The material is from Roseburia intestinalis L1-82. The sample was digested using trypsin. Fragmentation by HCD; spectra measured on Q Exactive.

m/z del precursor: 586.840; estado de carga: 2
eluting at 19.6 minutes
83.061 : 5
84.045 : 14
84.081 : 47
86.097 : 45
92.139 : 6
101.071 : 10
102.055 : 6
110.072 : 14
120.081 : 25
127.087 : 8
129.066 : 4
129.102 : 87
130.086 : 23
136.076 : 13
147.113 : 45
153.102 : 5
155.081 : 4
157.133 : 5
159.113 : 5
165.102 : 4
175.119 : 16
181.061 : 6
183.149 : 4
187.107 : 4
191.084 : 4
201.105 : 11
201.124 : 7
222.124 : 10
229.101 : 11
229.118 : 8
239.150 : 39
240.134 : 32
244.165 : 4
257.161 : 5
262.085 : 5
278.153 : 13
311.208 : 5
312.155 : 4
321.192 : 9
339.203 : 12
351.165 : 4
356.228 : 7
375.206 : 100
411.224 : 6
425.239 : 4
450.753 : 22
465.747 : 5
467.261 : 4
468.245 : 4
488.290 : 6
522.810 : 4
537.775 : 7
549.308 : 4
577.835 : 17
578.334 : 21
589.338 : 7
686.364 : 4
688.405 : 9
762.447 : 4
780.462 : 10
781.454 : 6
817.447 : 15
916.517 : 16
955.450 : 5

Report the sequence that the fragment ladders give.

The precursor at m/z 586.840 with charge 2+ has a neutral mass of 1171.665 Da.

y ladder, starting at 19.018 for water plus a proton, read from the C-terminus:
y1 147.113: +128.095 = K
y2 278.153: +131.040 = M
y3 375.206: +97.053 = P
y4 488.290: +113.084 = L/I
y5 589.338: +101.048 = T
y6 688.405: +99.067 = V
y7 817.447: +129.042 = E
y8 916.517: +99.070 = V
Last y -> MH+ (whole peptide): 256.16 = possibly K + Q

b series (read from the N-terminus; start 1.007, a proton):
b2 257.161: +256.154 = possibly K + Q
b3 356.228: +99.067 = V

Sequence with mass gaps: [gap 256.154]VEVTLPMK. Mass does not tell L from I, so L stands for either.

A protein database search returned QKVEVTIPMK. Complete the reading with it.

- QK: calculated 256.154, observed 256.154
Total: 1171.663 Da calculated, 1171.665 Da from the precursor.

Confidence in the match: 0.99
Ions assigned: 147.113: y1 | 278.153: y2 | 375.206: y3 | 488.290: y4 | 589.338: y5 | 688.405: y6 | 817.447: y7 | 916.517: y8 | 522.810: y9^2 | 257.161: b2 | 356.228: b3 | 129.102: y1-18 | 130.086: y1-17 | 239.150: b2-18 | 240.134: b2-17 | 339.203: b3-17 | 467.261: b4-18 | 468.245: b4-17 | 780.462: b7-18 | 101.071: a1 | 577.835: parent-18^2 | 201.105: internal PM-28 | 201.124: internal VT | 229.101: internal PM | 229.118: internal VE | 84.045: Imm-E-18 | 84.081: Imm-K-17 | 86.097: Imm-L/I | 102.055: Imm-E | 578.334: parent-18^2+i